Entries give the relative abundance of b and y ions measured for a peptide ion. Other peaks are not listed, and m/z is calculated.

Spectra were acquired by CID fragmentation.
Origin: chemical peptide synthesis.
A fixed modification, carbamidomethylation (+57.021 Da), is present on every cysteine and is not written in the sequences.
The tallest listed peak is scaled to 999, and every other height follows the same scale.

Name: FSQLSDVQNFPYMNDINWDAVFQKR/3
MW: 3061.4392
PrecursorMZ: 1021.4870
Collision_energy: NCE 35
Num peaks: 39
363.166 30 b3
431.272 10 y3
432.240 10 y7^2
476.250 40 b4
525.280 30 y8^2
563.282 20 b5
578.341 50 y4
582.301 70 y9^2
638.844 50 y10^2
677.409 40 y5
678.309 50 b6
696.357 50 y11^2
748.446 120 y6
753.378 80 y12^2
777.378 120 b7
818.899 90 y13^2
863.473 70 y7
900.430 50 y14^2
905.436 60 b8
948.957 969 y15^2
1049.553 40 y8
1079.512 470 y17^2
1143.542 539 y18^2
1163.596 40 y9
1166.548 130 b10
1250.589 490 y20^2
1263.600 10 b11
1276.680 60 y10
1294.105 999 y21^2
1350.647 340 y22^2
1391.707 20 y11
1414.677 40 y23^2
1426.664 20 b12
1444.671 20 b24^2
1458.193 20 y24^2
1505.750 20 y12
1557.704 20 b13
1896.906 20 y15
1899.858 10 b16

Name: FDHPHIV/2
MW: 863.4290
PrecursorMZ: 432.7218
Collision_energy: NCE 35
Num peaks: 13
231.170 160 y2
263.103 150 b2
301.674 919 y5^2
317.640 100 b5^2
359.188 120 y6^2
368.229 110 y3
374.182 999 b6^2
400.162 500 b3
465.282 689 y4
602.341 150 y5
634.273 609 b5
717.368 20 y6
747.357 110 b6

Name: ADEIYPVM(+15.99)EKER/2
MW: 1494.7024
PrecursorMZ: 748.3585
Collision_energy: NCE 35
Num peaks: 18
304.162 10 y2
316.114 120 b3
429.198 110 b4
432.257 40 y3
452.731 90 y7^2
534.263 260 y8^2
561.299 20 y4
590.805 100 y9^2
592.261 90 b5
655.326 320 y10^2
708.334 60 y5
712.840 30 y11^2
807.403 30 y6
904.456 999 y7
1064.460 10 b9
1067.519 370 y8
1180.603 20 y9
1321.598 20 b11